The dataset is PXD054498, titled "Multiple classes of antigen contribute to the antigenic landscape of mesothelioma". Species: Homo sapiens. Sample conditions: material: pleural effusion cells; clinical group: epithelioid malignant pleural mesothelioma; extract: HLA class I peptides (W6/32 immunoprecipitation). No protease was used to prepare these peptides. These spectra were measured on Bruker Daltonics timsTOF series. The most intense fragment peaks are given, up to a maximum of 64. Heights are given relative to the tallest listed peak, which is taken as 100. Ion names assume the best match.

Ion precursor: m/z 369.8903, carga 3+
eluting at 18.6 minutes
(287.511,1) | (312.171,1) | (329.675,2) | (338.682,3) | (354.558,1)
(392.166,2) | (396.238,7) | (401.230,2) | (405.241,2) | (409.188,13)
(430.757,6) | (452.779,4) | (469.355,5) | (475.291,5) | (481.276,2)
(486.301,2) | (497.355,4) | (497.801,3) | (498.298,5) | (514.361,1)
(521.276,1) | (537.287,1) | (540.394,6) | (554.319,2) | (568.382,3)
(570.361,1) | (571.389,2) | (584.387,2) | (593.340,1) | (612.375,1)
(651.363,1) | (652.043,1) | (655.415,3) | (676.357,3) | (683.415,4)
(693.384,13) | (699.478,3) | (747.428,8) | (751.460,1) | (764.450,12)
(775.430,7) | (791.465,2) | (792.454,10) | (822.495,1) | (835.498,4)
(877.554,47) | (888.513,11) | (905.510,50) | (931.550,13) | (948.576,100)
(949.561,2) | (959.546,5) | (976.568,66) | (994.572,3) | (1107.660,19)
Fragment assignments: 948.576 (a8), 976.568 (b8), 905.510 (b7), 1107.660 (precursor), 693.384 (b5), 409.188 (b3), 764.450 (a6), 888.513 (b7-NH3), 792.454 (b6), 775.430 (b6-NH3), 959.546 (b8-NH3), 497.355 (int. KRVL), 338.682 (b5-NH3^2+), 699.478 (y6), 676.357 (b5-NH3), 392.166 (b3-NH3), 571.389 (y5), 537.287 (b4)
Top hit: HRDKRVLAL (high, 90%)
PTMs: none
Theoretical neutral mass: 1106.6673 Da
Precursor mass error: -16.4 ppm
Matched intensity: 67%
Bond coverage: 6 of 8
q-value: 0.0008
Organism: Homo sapiens
Observed mass: 1106.649 Da
Order not shown by the fragments: H1-D3